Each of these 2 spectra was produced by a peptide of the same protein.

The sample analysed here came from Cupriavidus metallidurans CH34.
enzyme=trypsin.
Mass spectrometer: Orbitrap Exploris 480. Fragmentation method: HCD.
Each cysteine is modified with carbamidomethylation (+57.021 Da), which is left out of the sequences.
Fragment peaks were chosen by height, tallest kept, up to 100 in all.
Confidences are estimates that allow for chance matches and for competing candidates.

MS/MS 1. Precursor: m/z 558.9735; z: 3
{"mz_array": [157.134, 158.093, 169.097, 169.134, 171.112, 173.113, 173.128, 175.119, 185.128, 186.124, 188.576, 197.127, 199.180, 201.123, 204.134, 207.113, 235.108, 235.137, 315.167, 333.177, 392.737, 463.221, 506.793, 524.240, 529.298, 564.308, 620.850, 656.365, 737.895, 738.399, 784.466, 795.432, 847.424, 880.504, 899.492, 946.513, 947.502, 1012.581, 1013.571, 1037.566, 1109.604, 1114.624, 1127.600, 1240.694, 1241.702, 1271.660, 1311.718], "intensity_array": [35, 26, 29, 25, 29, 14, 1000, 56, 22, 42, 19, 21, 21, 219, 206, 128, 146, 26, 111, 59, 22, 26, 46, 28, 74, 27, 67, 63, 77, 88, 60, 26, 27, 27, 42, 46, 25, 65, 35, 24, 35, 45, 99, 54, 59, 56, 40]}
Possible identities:
  TVYALDIDRVPVEGK, firm, 99%
Marked peaks: y2 204.134; y3 333.177; y5 529.298; y7 784.466; y7^2 392.737; y8 899.492; y9 1012.581; y9^2 506.793; y10 1127.600; y10^2 564.308; y11 1240.694; y11^2 620.850; y12 1311.718; y12^2 656.365; y13^2 737.895; b2 201.123; y2-H2O 186.124; y3-H2O 315.167; y10-H2O 1109.604; a2 173.128; internal AL-CO 157.134; internal VP-CO 169.134; internal AL 185.128; internal VP 197.127; internal YA-CO 207.113; internal YA 235.108; internal YALD 463.221; y13^2 isotope 738.399; y11 isotope 1241.702

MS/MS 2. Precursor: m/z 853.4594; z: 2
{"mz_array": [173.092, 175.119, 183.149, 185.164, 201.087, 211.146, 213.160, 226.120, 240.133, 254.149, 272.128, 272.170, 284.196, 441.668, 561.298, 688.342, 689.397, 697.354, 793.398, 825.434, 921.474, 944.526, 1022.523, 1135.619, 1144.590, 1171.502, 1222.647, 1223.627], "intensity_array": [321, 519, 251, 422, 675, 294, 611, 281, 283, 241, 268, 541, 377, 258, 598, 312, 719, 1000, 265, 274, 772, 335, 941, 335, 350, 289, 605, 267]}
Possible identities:
  VLAEASLTGTYTLNPR, firm, 99%
Marked peaks: y1 175.119; y2 272.170; y8 921.474; y9 1022.523; y10 1135.619; y11 1222.647; b2 213.160; b3 284.196; a2 185.164; internal AE-CO 173.092; internal AE 201.087

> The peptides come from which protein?
Phospholipid-binding protein (ybhB, Q1LRC1).

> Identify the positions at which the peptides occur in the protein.
TVYALDIDRVPVEGK (169-183), VLAEASLTGTYTLNPR (197-212).

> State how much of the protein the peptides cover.
Coverage: 31 of 215 residues, 14%.